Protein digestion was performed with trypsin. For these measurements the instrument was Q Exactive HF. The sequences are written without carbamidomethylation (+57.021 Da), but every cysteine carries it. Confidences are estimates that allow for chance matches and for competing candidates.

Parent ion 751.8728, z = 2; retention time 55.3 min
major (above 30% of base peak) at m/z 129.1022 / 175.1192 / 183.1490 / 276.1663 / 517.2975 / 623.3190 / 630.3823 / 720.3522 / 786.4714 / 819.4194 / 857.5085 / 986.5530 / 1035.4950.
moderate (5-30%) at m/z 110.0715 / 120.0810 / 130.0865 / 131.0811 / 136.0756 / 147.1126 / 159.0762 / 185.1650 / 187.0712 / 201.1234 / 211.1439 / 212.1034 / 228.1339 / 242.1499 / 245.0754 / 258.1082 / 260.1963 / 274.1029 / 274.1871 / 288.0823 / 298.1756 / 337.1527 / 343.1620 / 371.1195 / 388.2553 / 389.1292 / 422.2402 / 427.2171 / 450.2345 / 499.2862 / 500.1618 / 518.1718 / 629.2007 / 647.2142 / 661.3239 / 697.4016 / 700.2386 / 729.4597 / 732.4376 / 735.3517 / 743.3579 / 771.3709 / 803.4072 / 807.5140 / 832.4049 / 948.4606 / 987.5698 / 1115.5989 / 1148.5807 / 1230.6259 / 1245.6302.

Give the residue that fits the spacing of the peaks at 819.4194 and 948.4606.
The interval measures 129.0412 and matches glutamate (E), residue mass 129.0426.

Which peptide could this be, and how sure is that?
EGAPISEVSELDTR
Estimated probability: 99%
Runners-up: none found

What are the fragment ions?
y9 (1035.4950) | y2 (276.1663) | y11 2+ (623.3190) | y6 (720.3522) | y7 (819.4194) | y1 (175.1192) | a2 (159.0762) | y11 (1245.6302) | y8 (948.4606) | b2 (187.0712) | y10 (1148.5807) | b3 (258.1082) | int(PISE) (427.2171) | precursor-NH3 2+ (743.3579) | int(PIS) (298.1756) | b4-H2O (337.1527) | b5-H2O (450.2345)
Likely also present: TGDDEEAGVIEQLK, 2+, precursor 752.36. Ions: y1 (147.1126) | y2 (260.1963) | b3 (274.1029) | y3 (388.2553) | b4 (389.1292) | y4 (517.2975) | b5 (518.1718) | y5 (630.3823) | b6 (647.2142) | y7 (786.4714) | y8 (857.5085) | y9 (986.5530) | y10 (1115.5989) | y11 (1230.6259)